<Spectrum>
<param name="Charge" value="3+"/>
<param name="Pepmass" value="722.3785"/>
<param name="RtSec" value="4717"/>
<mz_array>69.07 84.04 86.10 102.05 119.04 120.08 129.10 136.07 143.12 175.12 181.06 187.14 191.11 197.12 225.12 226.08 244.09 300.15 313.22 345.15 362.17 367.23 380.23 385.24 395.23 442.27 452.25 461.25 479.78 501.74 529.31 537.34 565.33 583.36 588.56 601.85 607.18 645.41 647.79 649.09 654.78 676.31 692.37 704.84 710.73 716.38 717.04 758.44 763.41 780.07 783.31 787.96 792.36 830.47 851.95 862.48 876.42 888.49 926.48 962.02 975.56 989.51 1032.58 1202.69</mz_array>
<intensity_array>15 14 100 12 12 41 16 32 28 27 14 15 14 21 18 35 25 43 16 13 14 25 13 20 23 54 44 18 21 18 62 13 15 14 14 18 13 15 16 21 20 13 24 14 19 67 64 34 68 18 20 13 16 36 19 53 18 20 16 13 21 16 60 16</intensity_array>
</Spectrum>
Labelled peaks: 84.04 [imm(E-H2O)], 86.10 [imm(L/I)], 102.05 [a1], 120.08 [imm(F)], 175.12 [y1], 226.08 [b2-H2O], 244.09 [b2], 601.85 [y10^2+], 647.79 [b11^2+], 716.38 [parent-H2O^3+], 758.44 [y6], 830.47 [y14^2+], 1202.69 [y10]
Leading candidate: ENFDFRPGM[Oxidation]IAINLDLKR [0.90]
Modifications: oxidation on M9; Formula: C96H153N27O28S; Theoretical neutral mass: 2164.1099 Da; Error: +1.7 ppm; Share of listed intensity explained: 27%; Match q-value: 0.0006
Apparently also in the isolation window: ELGIGIVAYSPLGR/2 at m/z 722.91, with 300.15 [b3], 529.31 [y5], 692.37 [y6], 975.56 [y9], 1032.58 [y10]

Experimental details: The analysed material came from Morus alba. The sample: material: suspension culture cells; extract: total protein, phenol extraction, tryptic digest; time: 72 h. Protein digestion was performed with trypsin. Tandem mass spectra were obtained on 6550 iFunnel Q-TOF LC/MS by means of CID fragmentation.